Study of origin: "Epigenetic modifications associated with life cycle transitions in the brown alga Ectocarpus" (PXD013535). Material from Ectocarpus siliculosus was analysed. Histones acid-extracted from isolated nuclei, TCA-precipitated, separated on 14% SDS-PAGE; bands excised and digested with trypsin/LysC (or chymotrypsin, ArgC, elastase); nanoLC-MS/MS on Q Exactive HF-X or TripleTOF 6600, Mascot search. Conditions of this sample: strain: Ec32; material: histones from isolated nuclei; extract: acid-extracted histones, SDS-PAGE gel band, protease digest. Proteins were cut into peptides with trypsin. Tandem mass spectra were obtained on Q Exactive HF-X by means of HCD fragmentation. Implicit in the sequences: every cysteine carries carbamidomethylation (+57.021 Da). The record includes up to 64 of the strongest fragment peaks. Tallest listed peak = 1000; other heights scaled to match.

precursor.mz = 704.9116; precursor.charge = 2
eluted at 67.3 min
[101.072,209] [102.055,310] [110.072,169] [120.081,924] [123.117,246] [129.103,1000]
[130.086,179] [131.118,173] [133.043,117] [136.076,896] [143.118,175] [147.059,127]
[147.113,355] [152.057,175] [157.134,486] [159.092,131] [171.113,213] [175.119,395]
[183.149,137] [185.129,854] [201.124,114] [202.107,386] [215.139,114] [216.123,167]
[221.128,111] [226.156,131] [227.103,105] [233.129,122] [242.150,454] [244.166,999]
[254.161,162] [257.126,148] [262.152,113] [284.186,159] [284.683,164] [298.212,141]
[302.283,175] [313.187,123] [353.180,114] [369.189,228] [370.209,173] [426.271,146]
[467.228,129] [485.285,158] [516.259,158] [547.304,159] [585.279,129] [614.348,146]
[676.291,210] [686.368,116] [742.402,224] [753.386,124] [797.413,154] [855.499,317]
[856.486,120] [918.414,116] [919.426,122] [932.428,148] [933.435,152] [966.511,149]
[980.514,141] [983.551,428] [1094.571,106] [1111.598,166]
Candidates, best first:
1. LALQQLQQELPK	almost certain
Mods: none | Elemental formula: C63H109N17O19 | Calculated monoisotopic mass: 1407.8086 Da | Precursor error: +0.1 ppm | Matched intensity: 42% | Cleavages seen: 8 of 11 | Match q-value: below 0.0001
Peaks accounted for:
[101.072,209](immonium Q) [102.055,310](immonium E) [110.072,169](unassigned) [120.081,924](unassigned) [123.117,246](unassigned) [129.103,1000](y1-H2O)
[130.086,179](y1-NH3) [131.118,173](unassigned) [133.043,117](unassigned) [136.076,896](unassigned) [143.118,175](unassigned) [147.059,127](unassigned)
[147.113,355](y1) [152.057,175](unassigned) [157.134,486](a2) [159.092,131](unassigned) [171.113,213](unassigned) [175.119,395](unassigned)
[183.149,137](unassigned) [185.129,854](b2) [201.124,114](unassigned) [202.107,386](unassigned) [215.139,114](unassigned) [216.123,167](unassigned)
[221.128,111](unassigned) [226.156,131](y2-H2O) [227.103,105](unassigned) [233.129,122](unassigned) [242.150,454](unassigned) [244.166,999](y2)
[254.161,162](unassigned) [257.126,148](unassigned) [262.152,113](unassigned) [284.186,159](unassigned) [284.683,164](unassigned) [298.212,141](b3)
[302.283,175](unassigned) [313.187,123](int(ALQ)) [353.180,114](unassigned) [369.189,228](unassigned) [370.209,173](int(LQQ)) [426.271,146](b4)
[467.228,129](unassigned) [485.285,158](unassigned) [516.259,158](unassigned) [547.304,159](y9-H2O++) [585.279,129](unassigned) [614.348,146](y5)
[676.291,210](unassigned) [686.368,116](unassigned) [742.402,224](y6) [753.386,124](unassigned) [797.413,154](unassigned) [855.499,317](y7)
[856.486,120](unassigned) [918.414,116](unassigned) [919.426,122](unassigned) [932.428,148](unassigned) [933.435,152](unassigned) [966.511,149](unassigned)
[980.514,141](unassigned) [983.551,428](y8) [1094.571,106](unassigned) [1111.598,166](y9)